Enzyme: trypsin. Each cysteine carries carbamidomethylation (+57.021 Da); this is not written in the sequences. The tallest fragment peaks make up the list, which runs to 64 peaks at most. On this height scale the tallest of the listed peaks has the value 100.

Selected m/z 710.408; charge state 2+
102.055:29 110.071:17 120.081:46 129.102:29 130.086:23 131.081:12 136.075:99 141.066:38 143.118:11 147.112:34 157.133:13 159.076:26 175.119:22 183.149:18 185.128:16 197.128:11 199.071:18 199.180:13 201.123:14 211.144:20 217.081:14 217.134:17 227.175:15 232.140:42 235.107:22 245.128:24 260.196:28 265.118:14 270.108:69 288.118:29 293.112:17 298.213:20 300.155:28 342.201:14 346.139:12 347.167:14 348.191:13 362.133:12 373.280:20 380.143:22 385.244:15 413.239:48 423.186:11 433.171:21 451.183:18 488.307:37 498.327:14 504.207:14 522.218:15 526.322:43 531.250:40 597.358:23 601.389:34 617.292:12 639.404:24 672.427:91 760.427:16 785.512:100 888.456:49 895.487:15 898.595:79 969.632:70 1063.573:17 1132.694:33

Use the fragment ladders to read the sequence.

Precursor record: m/z 710.408 | charge 2+ | neutral mass 1418.801 Da.

The y ladder begins at 19.018 (water plus a proton) and is read from the C-terminus:
y1 147.112: +128.094 = K
y2 260.196: +113.084 = L/I
y3 373.280: +113.084 = L/I
y4 488.307: +115.027 = D
y5 601.389: +113.082 = L/I
y6 672.427: +71.038 = A
y7 785.512: +113.085 = L/I
y8 898.595: +113.083 = L/I
y9 969.632: +71.037 = A
y10 1132.694: +163.062 = Y
From the final y ion to the whole peptide (MH+): 287.11 = perhaps T + W (order unknown)

b series | from N-terminus | start H+ (1.007):
b2 159.076: +158.069 = perhaps A + S, or G + T (order unknown)
b3 288.118: +129.042 = E
b4 451.183: +163.065 = Y
b5 522.218: +71.035 = A

These singly charged ions give only part of the sequence: [gap 158.069]EYALLALDLLK. Leu and Ile weigh the same, so both are written L.

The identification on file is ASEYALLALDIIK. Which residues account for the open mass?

158.069: AS, 158.069 by calculation
The peptide's calculated mass is 1418.802 Da.

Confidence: secure, 99%
Matched peaks:
- 147.112: y1 +K
- 260.196: y2 +I
- 373.280: y3 +I
- 488.307: y4 +D
- 601.389: y5 +L
- 672.427: y6 +A
- 785.512: y7 +L
- 898.595: y8 +L
- 969.632: y9 +A
- 1132.694: y10 +Y
- 159.076: b2 +AS
- 288.118: b3 +E
- 451.183: b4 +Y
- 522.218: b5 +A
- 129.102: y1-H2O
- 130.086: y1-NH3
- 141.066: b2-H2O
- 270.108: b3-H2O
- 433.171: b4-H2O
- 504.207: b5-H2O
- 617.292: b6-H2O
- 131.081: a2
- 423.186: a4
- 157.133: int AL-CO
- 185.128: int AL
- 199.071: int SE-H2O
- 199.180: int LL-CO
- 217.081: int SE
- 227.175: int LL
- 235.107: int YA
- 265.118: int EY-CO
- 293.112: int EY
- 298.213: int ALL
- 300.155: int ALD
- 342.201: int LDI
- 348.191: int YAL
- 362.133: int SEY-H2O
- 380.143: int SEY
- 413.239: int LALD
- 102.055: immonium E
- 136.075: immonium Y